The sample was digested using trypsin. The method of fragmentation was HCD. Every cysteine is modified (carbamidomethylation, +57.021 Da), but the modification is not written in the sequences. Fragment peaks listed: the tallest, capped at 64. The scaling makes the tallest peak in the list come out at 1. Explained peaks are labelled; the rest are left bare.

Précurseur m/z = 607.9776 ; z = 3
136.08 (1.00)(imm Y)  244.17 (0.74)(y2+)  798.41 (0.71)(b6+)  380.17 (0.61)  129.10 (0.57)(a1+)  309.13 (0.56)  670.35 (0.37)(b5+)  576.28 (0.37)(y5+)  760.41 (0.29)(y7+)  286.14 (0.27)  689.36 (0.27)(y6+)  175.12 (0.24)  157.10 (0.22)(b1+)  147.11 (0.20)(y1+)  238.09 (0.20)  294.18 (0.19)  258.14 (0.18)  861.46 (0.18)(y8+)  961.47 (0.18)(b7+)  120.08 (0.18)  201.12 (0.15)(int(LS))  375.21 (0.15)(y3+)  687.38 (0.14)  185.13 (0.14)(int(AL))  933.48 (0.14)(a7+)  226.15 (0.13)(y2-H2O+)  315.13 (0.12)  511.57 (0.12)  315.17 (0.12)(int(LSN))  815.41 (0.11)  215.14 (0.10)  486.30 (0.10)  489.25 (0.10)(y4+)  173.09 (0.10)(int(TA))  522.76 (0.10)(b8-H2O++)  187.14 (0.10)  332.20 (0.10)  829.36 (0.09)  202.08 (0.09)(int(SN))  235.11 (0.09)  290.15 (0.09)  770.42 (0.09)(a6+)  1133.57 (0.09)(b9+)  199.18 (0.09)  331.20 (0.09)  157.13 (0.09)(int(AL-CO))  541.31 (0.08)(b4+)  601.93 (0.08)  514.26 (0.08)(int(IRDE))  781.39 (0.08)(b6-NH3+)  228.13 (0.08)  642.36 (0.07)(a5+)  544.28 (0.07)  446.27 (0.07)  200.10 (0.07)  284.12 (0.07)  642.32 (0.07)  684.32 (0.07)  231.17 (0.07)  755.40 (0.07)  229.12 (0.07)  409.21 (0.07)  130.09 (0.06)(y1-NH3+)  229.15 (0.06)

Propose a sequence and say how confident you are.
[Carbamyl]-IIRDEQYTALSNMPK
Probability correct: 99%

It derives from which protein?
Leucyl-cystinyl aminopeptidase (LNPEP, Q9UIQ6), residues 319 to 333.

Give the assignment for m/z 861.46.
It is y8+ at m/z 861.46: the last 8 residues (TALSNMPK), charge 1+.

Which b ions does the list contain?
b1, b4, b5, b6, b7 and b9.

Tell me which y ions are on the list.
y1, y2, y3, y4, y5, y6, y7 and y8.